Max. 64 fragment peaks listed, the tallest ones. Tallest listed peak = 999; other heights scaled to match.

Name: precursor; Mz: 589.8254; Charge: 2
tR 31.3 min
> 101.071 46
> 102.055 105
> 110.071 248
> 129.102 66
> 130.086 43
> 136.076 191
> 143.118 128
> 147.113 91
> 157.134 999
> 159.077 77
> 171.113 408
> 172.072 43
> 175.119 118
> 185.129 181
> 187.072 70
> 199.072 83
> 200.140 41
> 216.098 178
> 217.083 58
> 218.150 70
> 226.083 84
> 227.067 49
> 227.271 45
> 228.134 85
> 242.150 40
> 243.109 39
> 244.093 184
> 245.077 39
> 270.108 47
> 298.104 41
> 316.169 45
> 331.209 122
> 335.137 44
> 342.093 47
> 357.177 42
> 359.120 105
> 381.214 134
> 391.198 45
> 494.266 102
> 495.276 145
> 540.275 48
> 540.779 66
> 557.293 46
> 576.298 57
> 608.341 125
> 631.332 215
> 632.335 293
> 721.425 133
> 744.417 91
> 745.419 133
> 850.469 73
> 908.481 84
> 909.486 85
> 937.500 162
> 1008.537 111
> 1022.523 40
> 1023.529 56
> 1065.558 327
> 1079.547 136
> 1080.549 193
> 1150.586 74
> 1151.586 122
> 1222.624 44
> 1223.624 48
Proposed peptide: IGASEINLYAK - confident
Mods: none; Chemical formula: C53H87N13O17; Error: +1.7 ppm; Explained intensity: 34%; Bonds covered: 9 of 10; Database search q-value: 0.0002; Measured neutral mass: 1177.636 Da; Cleavage: one end was not made by the enzyme; Order not fixed by the main ion series: N7-L8
Interpreted peaks:
ion	m/z
Imm-E	102.06
y1-H2O	129.10
y1-NH3	130.09
Imm-Y	136.08
a2	143.12
y1	147.11
b2	171.11
y2-H2O	200.14
internal GAS	216.10
y2	218.15
b3	242.15
internal EIN	357.18
y3	381.21
internal NLY	391.20
y5	608.34
y6	721.43
y7	850.47
y8	937.50
y9	1008.54
y10	1065.56

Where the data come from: The protein sample was treated with trypsin for digestion. Peptides were fragmented with HCD.